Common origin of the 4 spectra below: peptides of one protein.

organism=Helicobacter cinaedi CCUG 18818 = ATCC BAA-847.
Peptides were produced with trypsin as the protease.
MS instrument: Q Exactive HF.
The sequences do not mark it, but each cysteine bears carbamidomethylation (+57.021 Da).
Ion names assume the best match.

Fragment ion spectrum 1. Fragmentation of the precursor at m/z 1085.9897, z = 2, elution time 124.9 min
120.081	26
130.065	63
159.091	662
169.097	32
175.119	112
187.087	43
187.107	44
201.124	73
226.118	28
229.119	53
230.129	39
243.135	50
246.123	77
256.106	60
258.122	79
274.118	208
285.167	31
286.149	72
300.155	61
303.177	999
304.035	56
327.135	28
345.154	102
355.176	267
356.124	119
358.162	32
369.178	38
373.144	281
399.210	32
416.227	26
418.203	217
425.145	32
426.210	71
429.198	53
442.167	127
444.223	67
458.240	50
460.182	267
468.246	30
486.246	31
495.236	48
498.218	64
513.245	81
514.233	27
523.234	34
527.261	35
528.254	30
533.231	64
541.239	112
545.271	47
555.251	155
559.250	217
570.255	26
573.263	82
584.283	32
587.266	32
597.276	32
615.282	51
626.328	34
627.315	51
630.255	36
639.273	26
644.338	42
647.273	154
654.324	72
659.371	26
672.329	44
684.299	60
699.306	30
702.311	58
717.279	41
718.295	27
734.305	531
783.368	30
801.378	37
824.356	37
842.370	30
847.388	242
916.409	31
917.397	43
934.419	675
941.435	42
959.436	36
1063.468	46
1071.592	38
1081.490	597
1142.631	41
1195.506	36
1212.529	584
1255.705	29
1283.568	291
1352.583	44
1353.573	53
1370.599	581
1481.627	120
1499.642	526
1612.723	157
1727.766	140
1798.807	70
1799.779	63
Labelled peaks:
| m/z | ion |
|---|---|
| 120.081 | imm F |
| 159.091 | imm W |
| 169.097 | b2-18 |
| 175.119 | y1 |
| 187.107 | b2 |
| 201.124 | SL internal |
| 229.119 | DI internal |
| 230.129 | WA-28 internal |
| 243.135 | IE internal |
| 246.123 | SW-28 internal |
| 256.106 | SW-18 internal |
| 258.122 | WA internal |
| 274.118 | SW internal |
| 285.167 | y2-18 |
| 286.149 | y2-17 |
| 300.155 | ADI internal |
| 303.177 | y2 |
| 345.154 | SWA internal |
| 355.176 | b3-18 |
| 358.162 | DIE internal |
| 416.227 | a4 |
| 418.203 | y3 |
| 426.210 | b4-18 |
| 429.198 | ADIE internal |
| 444.223 | b4 |
| 460.182 | SWAD internal |
| 533.231 | y4 |
| 559.250 | b5 |
| 644.338 | a6 |
| 647.273 | y5 |
| 654.324 | b6-18 |
| 672.329 | b6 |
| 717.279 | y6-17 |
| 734.305 | y6 |
| 783.368 | b7-18 |
| 801.378 | b7 |
| 847.388 | y7 |
| 916.409 | y8-18 |
| 917.397 | y8-17 |
| 934.419 | y8 |
| 941.435 | b9-18 |
| 959.436 | b9 |
| 1063.468 | y9-18 |
| 1081.490 | y9 |
| 1195.506 | y10-17 |
| 1212.529 | y10 |
| 1283.568 | y11 |
| 1352.583 | y12-18 |
| 1353.573 | y12-17 |
| 1370.599 | y12 |
| 1481.627 | y13-18 |
| 1499.642 | y13 |
| 1612.723 | y14 |
Candidate: VSWADIESAMFSLSNDDQR, 99%

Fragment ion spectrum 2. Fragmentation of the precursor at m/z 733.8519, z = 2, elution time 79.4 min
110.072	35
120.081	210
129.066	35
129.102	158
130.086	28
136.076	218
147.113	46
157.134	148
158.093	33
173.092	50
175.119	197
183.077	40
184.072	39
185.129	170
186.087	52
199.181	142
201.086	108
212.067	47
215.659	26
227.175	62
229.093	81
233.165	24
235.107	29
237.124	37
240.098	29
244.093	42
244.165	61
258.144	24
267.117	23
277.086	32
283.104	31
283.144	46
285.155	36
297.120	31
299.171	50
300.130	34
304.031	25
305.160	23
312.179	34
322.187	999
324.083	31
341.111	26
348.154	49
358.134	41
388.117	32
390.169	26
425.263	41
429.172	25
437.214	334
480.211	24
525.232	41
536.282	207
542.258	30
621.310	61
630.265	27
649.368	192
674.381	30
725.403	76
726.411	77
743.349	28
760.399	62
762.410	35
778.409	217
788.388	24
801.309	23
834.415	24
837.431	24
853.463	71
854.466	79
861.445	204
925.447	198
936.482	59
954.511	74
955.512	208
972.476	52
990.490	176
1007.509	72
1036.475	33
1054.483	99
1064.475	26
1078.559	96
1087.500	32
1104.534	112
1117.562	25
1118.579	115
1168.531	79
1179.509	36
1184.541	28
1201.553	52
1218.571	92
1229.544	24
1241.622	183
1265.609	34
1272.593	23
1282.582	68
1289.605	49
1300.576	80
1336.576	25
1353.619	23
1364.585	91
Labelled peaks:
| m/z | ion |
|---|---|
| 120.081 | imm F |
| 157.134 | a2 |
| 158.093 | y1-17 |
| 175.119 | y1 |
| 185.129 | b2 |
| 186.087 | AN internal |
| 229.093 | NN internal |
| 244.093 | NE internal |
| 277.086 | EM(ox) internal |
| 299.171 | b3 |
| 300.130 | ANN internal |
| 305.160 | y2-17 |
| 322.187 | y2 |
| 358.134 | NNE internal |
| 390.169 | M(ox)EL internal |
| 429.172 | ANNE internal |
| 437.214 | y3 |
| 525.232 | b5-17 |
| 536.282 | y4 |
| 542.258 | b5 |
| 649.368 | y5 |
| 760.399 | y6-18 |
| 778.409 | y6 |
| 801.309 | b7-17 |
| 861.445 | y7-64 |
| 925.447 | y7 |
| 990.490 | y8-64 |
| 1036.475 | y8-18 |
| 1054.483 | y8 |
| 1104.534 | y9-64 |
| 1168.531 | y9 |
| 1218.571 | y10-64 |
| 1282.582 | y10 |
| 1289.605 | y11-64 |
| 1336.576 | y11-17 |
| 1353.619 | y11 |
Candidate: IANNEM(ox)ELVDFR, 99%

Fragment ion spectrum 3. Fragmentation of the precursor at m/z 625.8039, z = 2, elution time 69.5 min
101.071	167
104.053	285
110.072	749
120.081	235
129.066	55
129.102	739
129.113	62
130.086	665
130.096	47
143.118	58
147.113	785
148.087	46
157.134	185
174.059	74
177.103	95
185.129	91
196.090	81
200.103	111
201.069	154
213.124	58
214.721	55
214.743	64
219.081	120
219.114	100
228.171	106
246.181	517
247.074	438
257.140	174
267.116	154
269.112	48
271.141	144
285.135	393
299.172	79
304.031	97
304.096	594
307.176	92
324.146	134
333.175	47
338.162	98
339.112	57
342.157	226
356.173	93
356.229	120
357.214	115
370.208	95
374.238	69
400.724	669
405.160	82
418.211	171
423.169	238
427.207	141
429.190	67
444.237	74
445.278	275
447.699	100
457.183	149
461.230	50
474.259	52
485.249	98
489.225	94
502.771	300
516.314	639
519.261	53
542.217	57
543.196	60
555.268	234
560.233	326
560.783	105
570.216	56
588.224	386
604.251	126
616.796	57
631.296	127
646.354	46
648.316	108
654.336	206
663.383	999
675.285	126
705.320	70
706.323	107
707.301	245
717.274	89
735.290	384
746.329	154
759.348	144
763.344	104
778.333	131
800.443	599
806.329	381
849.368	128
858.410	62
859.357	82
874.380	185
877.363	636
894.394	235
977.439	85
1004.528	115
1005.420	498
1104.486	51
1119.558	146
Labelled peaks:
| m/z | ion |
|---|---|
| 101.071 | imm Q |
| 104.053 | imm M |
| 110.072 | imm H |
| 120.081 | imm F |
| 129.102 | y1-18 |
| 130.086 | y1-17 |
| 147.113 | y1 |
| 200.103 | AQ internal |
| 219.081 | a2 |
| 219.114 | FA internal |
| 228.171 | y2-18 |
| 246.181 | y2 |
| 247.074 | b2 |
| 257.140 | FH-28 internal |
| 271.141 | AAQ internal |
| 285.135 | FH internal |
| 299.172 | AQV internal |
| 304.096 | b3 |
| 342.157 | GFH internal |
| 356.173 | HFA internal |
| 356.229 | y3-18 |
| 357.214 | y3-17 |
| 370.208 | AAQV internal |
| 374.238 | y3 |
| 400.724 | y7^2 |
| 418.211 | FAAQ internal |
| 427.207 | HFAA internal |
| 445.278 | y4 |
| 457.183 | DGFH internal |
| 474.259 | y8^2 |
| 489.225 | GFHF internal |
| 502.771 | y9^2 |
| 516.314 | y5 |
| 560.233 | a5 |
| 570.216 | b5-18 |
| 588.224 | b5 |
| 616.796 | prec-18^2 |
| 646.354 | y6-17 |
| 663.383 | y6 |
| 707.301 | a6 |
| 717.274 | b6-18 |
| 735.290 | b6 |
| 778.333 | a7 |
| 800.443 | y7 |
| 806.329 | b7 |
| 849.368 | a8 |
| 859.357 | b8-18 |
| 877.363 | b8 |
| 1004.528 | y9 |
| 1005.420 | b9 |
| 1104.486 | b10 |
| 1119.558 | y10 |
Candidate: MDGFHFAAQVK, 99%

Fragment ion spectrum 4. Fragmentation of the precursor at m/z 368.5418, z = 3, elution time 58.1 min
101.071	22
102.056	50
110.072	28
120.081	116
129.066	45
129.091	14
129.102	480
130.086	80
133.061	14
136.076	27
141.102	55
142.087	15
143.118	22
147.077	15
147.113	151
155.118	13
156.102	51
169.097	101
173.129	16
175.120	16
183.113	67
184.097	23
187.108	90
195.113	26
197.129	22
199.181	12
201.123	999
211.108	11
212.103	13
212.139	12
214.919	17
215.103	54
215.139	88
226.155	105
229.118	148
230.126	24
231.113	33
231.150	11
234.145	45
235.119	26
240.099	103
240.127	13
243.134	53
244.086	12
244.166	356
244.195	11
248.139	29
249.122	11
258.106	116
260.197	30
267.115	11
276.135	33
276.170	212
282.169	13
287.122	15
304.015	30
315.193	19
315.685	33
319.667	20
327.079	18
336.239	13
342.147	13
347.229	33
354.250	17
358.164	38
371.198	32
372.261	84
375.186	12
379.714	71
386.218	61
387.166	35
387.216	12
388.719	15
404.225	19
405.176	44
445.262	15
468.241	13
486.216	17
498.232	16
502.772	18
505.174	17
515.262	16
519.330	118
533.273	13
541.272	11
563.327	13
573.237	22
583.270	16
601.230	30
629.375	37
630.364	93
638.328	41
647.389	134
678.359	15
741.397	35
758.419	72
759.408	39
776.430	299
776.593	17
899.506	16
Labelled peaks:
| m/z | ion |
|---|---|
| 101.071 | imm Q |
| 102.056 | imm E |
| 120.081 | imm F |
| 129.102 | y1-18 |
| 130.086 | y1-17 |
| 147.113 | y1 |
| 187.108 | a2 |
| 215.103 | b2 |
| 226.155 | y2-18 |
| 244.166 | y2 |
| 315.685 | y5-17^2 |
| 354.250 | y3-18 |
| 358.164 | DIE internal |
| 372.261 | y3 |
| 379.714 | y6-18^2 |
| 387.166 | EQF-18 internal |
| 388.719 | y6^2 |
| 405.176 | EQF internal |
| 445.262 | y7^2 |
| 486.216 | DIEQ internal |
| 502.772 | y8^2 |
| 519.330 | y4 |
| 533.273 | EQFK internal |
| 630.364 | y5-17 |
| 647.389 | y5 |
| 758.419 | y6-18 |
| 759.408 | y6-17 |
| 776.430 | y6 |
Candidate: VDIEQFKPK, 99%

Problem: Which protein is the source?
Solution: CheW-like protein (HCBAA847_2082, A0AAI8QHZ8).

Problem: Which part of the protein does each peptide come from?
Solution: IANNEMELVDFR (11-22), VSWADIESAMFSLSNDDQR (120-138), VDIEQFKPK (176-184), MDGFHFAAQVK (255-265).

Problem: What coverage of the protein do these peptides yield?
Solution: 51 of 317 amino acid residues (16%).